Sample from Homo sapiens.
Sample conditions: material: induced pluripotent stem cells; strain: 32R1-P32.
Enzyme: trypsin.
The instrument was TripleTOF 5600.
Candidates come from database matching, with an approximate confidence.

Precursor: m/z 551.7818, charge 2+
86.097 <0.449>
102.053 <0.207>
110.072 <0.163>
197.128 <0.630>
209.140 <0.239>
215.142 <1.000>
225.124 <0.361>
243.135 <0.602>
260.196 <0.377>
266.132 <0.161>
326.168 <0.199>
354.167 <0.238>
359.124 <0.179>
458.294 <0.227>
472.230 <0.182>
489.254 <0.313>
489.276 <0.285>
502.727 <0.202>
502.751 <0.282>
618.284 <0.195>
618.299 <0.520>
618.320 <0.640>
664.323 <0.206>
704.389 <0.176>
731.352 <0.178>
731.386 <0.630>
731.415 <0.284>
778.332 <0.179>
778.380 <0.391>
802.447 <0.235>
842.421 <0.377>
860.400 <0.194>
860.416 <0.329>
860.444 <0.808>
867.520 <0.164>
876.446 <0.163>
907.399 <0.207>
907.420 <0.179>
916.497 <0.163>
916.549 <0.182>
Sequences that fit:
1) EIELENDLK: 0.99
Chemical formula: C47H79N11O19
Monoisotopic mass: 1101.5554 Da
Precursor mass error: -5.7 ppm
Explained intensity: 44%
Backbone bonds with an ion: 5 of 8
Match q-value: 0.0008
Protein's organism: Homo sapiens
Measured neutral mass: 1101.549 Da
Ions assigned:
86.097 <0.449> immonium L/I
102.053 <0.207> ?
110.072 <0.163> ?
197.128 <0.630> ?
209.140 <0.239> ?
215.142 <1.000> a(2)
225.124 <0.361> b(2)-H2O
243.135 <0.602> b(2)
260.196 <0.377> y(2)
266.132 <0.161> ?
326.168 <0.199> ?
354.167 <0.238> b(3)-H2O
359.124 <0.179> ?
458.294 <0.227> ?
472.230 <0.182> ?
489.254 <0.313> ?
489.276 <0.285> y(4)
502.727 <0.202> ?
502.751 <0.282> ?
618.284 <0.195> ?
618.299 <0.520> y(5)
618.320 <0.640> ?
664.323 <0.206> ?
704.389 <0.176> ?
731.352 <0.178> ?
731.386 <0.630> y(6)
731.415 <0.284> ?
778.332 <0.179> ?
778.380 <0.391> ?
802.447 <0.235> ?
842.421 <0.377> y(7)-H2O
860.400 <0.194> ?
860.416 <0.329> ?
860.444 <0.808> y(7)
867.520 <0.164> ?
876.446 <0.163> ?
907.399 <0.207> ?
907.420 <0.179> ?
916.497 <0.163> ?
916.549 <0.182> ?